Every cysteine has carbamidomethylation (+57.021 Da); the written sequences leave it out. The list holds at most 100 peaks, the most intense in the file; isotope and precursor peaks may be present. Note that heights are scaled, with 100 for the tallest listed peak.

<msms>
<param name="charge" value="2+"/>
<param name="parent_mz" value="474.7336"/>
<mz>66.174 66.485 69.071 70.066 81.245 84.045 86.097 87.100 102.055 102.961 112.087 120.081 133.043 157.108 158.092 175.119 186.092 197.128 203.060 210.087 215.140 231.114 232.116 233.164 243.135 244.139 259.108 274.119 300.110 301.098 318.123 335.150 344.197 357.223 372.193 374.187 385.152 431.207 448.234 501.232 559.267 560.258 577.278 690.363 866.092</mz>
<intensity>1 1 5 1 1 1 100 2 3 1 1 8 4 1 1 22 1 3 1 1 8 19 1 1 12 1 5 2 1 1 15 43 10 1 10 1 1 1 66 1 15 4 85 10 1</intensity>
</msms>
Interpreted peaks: 175.119: y1, 335.150: y2, 448.234: y3, 577.278: y4, 690.363: y5, 259.108: b2, 372.193: b3, 501.232: b4, 157.108: y1-H2O, 158.092: y1-NH3, 318.123: y2-NH3, 431.207: y3-NH3, 559.267: y4-H2O, 84.045: a1, 231.114: a2, 344.197: a3, 215.140: int(IE-CO), 243.135: int(IE), 86.097: imm(L/I), 102.055: imm(E), 112.087: imm(R-NH3), 120.081: imm(F), 133.043: imm(C(cam)), 87.100: imm(L/I) isotope, 232.116: a2 isotope, 244.139: int(IE) isotope
Assignment: (-17.03)-QFIEICR
Certainty: firm, 99%
Lower-ranked matches: none in contention
Precursor error: -0.9 ppm | Share of listed intensity explained: 94% | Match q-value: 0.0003 | Taxon: Verticillium dahliae | Neutral mass: 947.453 Da

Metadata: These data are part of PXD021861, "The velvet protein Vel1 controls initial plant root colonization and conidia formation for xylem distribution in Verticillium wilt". Sample source (organism): Verticillium dahliae JR2. Sample details: strain: JR2; material: mycelium; medium: potato dextrose medium; time: 72 h growth; extract: GFP-Trap affinity pull-down. The protease here was trypsin. The measurements were made on Q Exactive HF. Processing: isotope clusters collapsed and converted to charge 1; other peaks left as measured.